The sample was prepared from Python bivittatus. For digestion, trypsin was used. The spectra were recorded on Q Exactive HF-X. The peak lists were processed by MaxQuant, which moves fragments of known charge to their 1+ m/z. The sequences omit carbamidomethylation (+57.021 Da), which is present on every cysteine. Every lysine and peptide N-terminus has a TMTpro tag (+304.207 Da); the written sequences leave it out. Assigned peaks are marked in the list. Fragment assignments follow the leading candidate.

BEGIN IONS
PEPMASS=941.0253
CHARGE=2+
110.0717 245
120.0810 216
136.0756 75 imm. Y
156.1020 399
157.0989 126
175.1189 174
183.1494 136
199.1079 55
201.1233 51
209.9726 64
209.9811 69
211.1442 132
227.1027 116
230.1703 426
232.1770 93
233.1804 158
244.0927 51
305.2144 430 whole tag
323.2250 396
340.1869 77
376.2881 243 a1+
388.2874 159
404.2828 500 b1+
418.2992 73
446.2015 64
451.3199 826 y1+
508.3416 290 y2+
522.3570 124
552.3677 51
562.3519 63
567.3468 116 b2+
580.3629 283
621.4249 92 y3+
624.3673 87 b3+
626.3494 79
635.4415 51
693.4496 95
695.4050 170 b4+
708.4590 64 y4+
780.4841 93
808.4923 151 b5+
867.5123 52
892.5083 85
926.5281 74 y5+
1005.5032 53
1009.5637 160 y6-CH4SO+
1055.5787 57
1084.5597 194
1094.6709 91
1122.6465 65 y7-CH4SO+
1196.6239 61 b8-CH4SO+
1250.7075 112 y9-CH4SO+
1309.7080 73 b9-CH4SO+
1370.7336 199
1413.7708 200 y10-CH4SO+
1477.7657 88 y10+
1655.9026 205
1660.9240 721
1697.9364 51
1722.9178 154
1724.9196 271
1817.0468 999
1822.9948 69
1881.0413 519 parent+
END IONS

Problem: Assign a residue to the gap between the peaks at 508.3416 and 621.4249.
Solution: Spacing 113.0833 -> leucine or isoleucine (L/I), residue mass 113.0841.

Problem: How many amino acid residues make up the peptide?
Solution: Number of residues: 11.

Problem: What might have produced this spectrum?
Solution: VYGALM(ox)W(diox)SLGK
Assignment confidence: 90%

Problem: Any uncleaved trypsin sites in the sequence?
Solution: Missed cleavages: none.

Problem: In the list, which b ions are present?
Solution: b1, b2, b3, b4 and b5.

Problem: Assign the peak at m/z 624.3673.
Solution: m/z: 624.3673 | Ion: b3+ | Description: the first 3 residues (VYG), charge 1+

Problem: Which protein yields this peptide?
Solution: EH domain-containing protein 2 (EHD2, A0A9F2MZI5), residues 230 to 240 (not unique: other genes encoding it, 3).